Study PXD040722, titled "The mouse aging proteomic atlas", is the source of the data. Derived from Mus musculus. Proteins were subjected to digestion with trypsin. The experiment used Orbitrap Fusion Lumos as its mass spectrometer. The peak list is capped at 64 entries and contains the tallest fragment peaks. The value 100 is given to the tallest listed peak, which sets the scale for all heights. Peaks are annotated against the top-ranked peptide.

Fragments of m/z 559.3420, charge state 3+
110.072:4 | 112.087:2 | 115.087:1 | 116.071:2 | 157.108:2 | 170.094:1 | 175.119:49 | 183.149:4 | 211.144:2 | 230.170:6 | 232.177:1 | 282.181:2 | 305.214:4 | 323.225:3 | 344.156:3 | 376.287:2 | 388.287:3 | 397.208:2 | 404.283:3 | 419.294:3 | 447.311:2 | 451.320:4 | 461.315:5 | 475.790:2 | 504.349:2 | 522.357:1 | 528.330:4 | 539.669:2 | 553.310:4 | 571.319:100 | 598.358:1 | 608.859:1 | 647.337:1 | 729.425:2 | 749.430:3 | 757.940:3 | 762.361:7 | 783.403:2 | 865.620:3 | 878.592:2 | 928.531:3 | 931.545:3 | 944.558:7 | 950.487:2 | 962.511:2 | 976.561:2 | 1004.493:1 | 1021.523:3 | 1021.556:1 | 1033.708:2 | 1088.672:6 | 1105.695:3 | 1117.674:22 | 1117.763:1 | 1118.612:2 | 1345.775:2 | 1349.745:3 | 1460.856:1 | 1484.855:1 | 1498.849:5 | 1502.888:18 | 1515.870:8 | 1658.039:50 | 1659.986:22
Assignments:
- y(1) +R, 175.119
- y(5), 571.319
- y(7) +PD, 783.403
- b(1) +(tmtpro)-R, 461.315
- b(2)²⁺ +K(tmtpro), 447.311
- b(4) +PD, 1105.695
- y(1)-H2O, 157.108
- y(3)-NH3, 344.156
- y(5)-H2O, 553.310
- b(4)-NH3, 1088.672
- a(2), 865.620
- int. PL-CO, 183.149
- int. PL, 211.144
- int. PLA, 282.181
- int. DPLA, 397.208
- immonium R-NH3, 112.087
- intact tag, 305.214
Interpretation: (tmtpro)-RK(tmtpro)PDPLADR
Assignment confidence: probable
Mass error: +0.9 ppm
Share of listed intensity explained: 46%
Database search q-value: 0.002
Precursor neutral mass: 1675.004 Da